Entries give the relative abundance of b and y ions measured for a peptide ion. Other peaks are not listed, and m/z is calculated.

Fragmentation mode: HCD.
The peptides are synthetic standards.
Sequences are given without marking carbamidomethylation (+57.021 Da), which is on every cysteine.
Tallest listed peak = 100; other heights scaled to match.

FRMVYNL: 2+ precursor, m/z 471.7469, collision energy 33
m/z: 132.102 intensity: 27 id: y1
m/z: 246.145 intensity: 8 id: y2
m/z: 304.177 intensity: 17 id: b2
m/z: 435.217 intensity: 23 id: b3
m/z: 534.286 intensity: 100 id: b4
m/z: 697.349 intensity: 57 id: b5
m/z: 811.392 intensity: 57 id: b6

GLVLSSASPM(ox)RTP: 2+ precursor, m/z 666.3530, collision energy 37
m/z: 116.071 intensity: 10 id: y1
m/z: 171.113 intensity: 65 id: b2
m/z: 217.118 intensity: 3 id: y2
m/z: 270.181 intensity: 100 id: b3
m/z: 352.673 intensity: 2 id: y6^2+
m/z: 373.219 intensity: 7 id: y3
m/z: 383.265 intensity: 5 id: b4
m/z: 470.297 intensity: 4 id: b5
m/z: 520.255 intensity: 3 id: y4
m/z: 608.821 intensity: 3 id: b12^2+
m/z: 617.308 intensity: 30 id: y5
m/z: 704.340 intensity: 24 id: y6
m/z: 775.377 intensity: 18 id: y7
m/z: 862.409 intensity: 35 id: y8
m/z: 949.441 intensity: 41 id: y9
m/z: 1062.525 intensity: 13 id: y10
m/z: 1161.593 intensity: 2 id: y11

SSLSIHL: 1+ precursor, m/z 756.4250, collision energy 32
m/z: 175.071 intensity: 3 id: b2
m/z: 269.161 intensity: 100 id: y2
m/z: 288.155 intensity: 5 id: b3
m/z: 375.187 intensity: 15 id: b4
m/z: 382.245 intensity: 8 id: y3
m/z: 469.277 intensity: 8 id: y4
m/z: 488.271 intensity: 2 id: b5
m/z: 582.361 intensity: 3 id: y5
m/z: 625.330 intensity: 17 id: b6

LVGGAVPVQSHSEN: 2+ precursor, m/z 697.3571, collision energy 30
m/z: 133.061 intensity: 2 id: y1
m/z: 213.160 intensity: 16 id: b2
m/z: 270.181 intensity: 3 id: b3
m/z: 398.240 intensity: 30 id: b5
m/z: 449.207 intensity: 5 id: y8^2+
m/z: 486.194 intensity: 5 id: y4
m/z: 497.308 intensity: 11 id: b6
m/z: 498.741 intensity: 1 id: y9^2+
m/z: 573.226 intensity: 6 id: y5
m/z: 701.285 intensity: 7 id: y6
m/z: 800.353 intensity: 4 id: y7
m/z: 897.406 intensity: 100 id: y8
m/z: 996.474 intensity: 10 id: y9
m/z: 1067.512 intensity: 2 id: y10
m/z: 1124.533 intensity: 3 id: y11
m/z: 1181.555 intensity: 26 id: y12

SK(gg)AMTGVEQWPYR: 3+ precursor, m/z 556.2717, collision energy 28
m/z: 175.119 intensity: 11 id: y1
m/z: 218.121 intensity: 10 id: y3^2+
m/z: 311.161 intensity: 4 id: y4^2+
m/z: 330.177 intensity: 6 id: b2
m/z: 338.182 intensity: 6 id: y2
m/z: 345.666 intensity: 2 id: b6^2+
m/z: 375.190 intensity: 1 id: y5^2+
m/z: 395.200 intensity: 4 id: b7^2+
m/z: 401.214 intensity: 5 id: b3
m/z: 435.235 intensity: 100 id: y3
m/z: 439.711 intensity: 2 id: y6^2+
m/z: 459.721 intensity: 5 id: b8^2+
m/z: 532.255 intensity: 6 id: b4
m/z: 616.790 intensity: 2 id: b10^2+
m/z: 621.314 intensity: 59 id: y4
m/z: 690.324 intensity: 45 id: b6
m/z: 749.373 intensity: 34 id: y5
m/z: 789.392 intensity: 30 id: b7
m/z: 790.388 intensity: 17 id: y12^2+
m/z: 878.416 intensity: 24 id: y6
m/z: 918.435 intensity: 12 id: b8
m/z: 977.484 intensity: 2 id: y7
m/z: 1046.494 intensity: 14 id: b9

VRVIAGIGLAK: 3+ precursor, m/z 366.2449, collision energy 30
m/z: 147.113 intensity: 34 id: y1
m/z: 218.150 intensity: 51 id: y2
m/z: 256.177 intensity: 25 id: b2
m/z: 331.234 intensity: 9 id: y3
m/z: 355.245 intensity: 36 id: b3
m/z: 388.255 intensity: 93 id: y4
m/z: 468.329 intensity: 38 id: b4
m/z: 499.329 intensity: 1 id: y10^2+
m/z: 501.340 intensity: 7 id: y5
m/z: 539.366 intensity: 14 id: b5
m/z: 558.361 intensity: 30 id: y6
m/z: 596.388 intensity: 100 id: b6
m/z: 629.398 intensity: 14 id: y7
m/z: 709.472 intensity: 2 id: b7
m/z: 766.493 intensity: 2 id: b8

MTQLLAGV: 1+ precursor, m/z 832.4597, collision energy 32
m/z: 118.086 intensity: 2 id: y1
m/z: 175.108 intensity: 4 id: y2
m/z: 233.095 intensity: 9 id: b2
m/z: 246.145 intensity: 7 id: y3
m/z: 359.229 intensity: 5 id: y4
m/z: 361.154 intensity: 100 id: b3
m/z: 472.313 intensity: 3 id: y5
m/z: 474.238 intensity: 75 id: b4
m/z: 587.322 intensity: 16 id: b5
m/z: 658.359 intensity: 7 id: b6
m/z: 715.381 intensity: 3 id: b7

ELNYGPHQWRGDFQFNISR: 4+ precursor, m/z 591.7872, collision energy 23
m/z: 175.119 intensity: 2 id: y1
m/z: 188.121 intensity: 1 id: y3^2+
m/z: 243.134 intensity: 6 id: b2
m/z: 245.143 intensity: 4 id: y4^2+
m/z: 262.151 intensity: 18 id: y2
m/z: 318.677 intensity: 9 id: y5^2+
m/z: 375.235 intensity: 24 id: y3
m/z: 489.278 intensity: 45 id: y4
m/z: 564.278 intensity: 12 id: y13^3+
m/z: 596.629 intensity: 12 id: y14^3+
m/z: 615.636 intensity: 100 id: y15^3+
m/z: 620.315 intensity: 2 id: y10^2+
m/z: 636.346 intensity: 32 id: y5
m/z: 669.991 intensity: 38 id: y16^3+
m/z: 708.005 intensity: 71 id: y17^3+
m/z: 713.355 intensity: 3 id: y11^2+
m/z: 727.334 intensity: 1 id: b12^2+
m/z: 745.700 intensity: 4 id: y18^3+
m/z: 764.405 intensity: 2 id: y6
m/z: 777.384 intensity: 3 id: y12^2+
m/z: 800.868 intensity: 18 id: b13^2+
m/z: 864.898 intensity: 3 id: b14^2+
m/z: 894.440 intensity: 1 id: y14^2+
m/z: 911.473 intensity: 2 id: y7
m/z: 922.951 intensity: 3 id: y15^2+
m/z: 938.432 intensity: 1 id: b15^2+

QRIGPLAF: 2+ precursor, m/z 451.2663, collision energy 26
m/z: 166.086 intensity: 93 id: y1
m/z: 237.123 intensity: 47 id: y2
m/z: 276.666 intensity: 9 id: b5^2+
m/z: 285.167 intensity: 5 id: b2
m/z: 333.208 intensity: 20 id: b6^2+
m/z: 368.727 intensity: 26 id: b7^2+
m/z: 398.251 intensity: 4 id: b3
m/z: 447.260 intensity: 3 id: y4
m/z: 455.272 intensity: 8 id: b4
m/z: 504.282 intensity: 2 id: y5
m/z: 552.325 intensity: 2 id: b5
m/z: 617.366 intensity: 3 id: y6
m/z: 665.409 intensity: 91 id: b6
m/z: 736.446 intensity: 100 id: b7
m/z: 773.467 intensity: 1 id: y7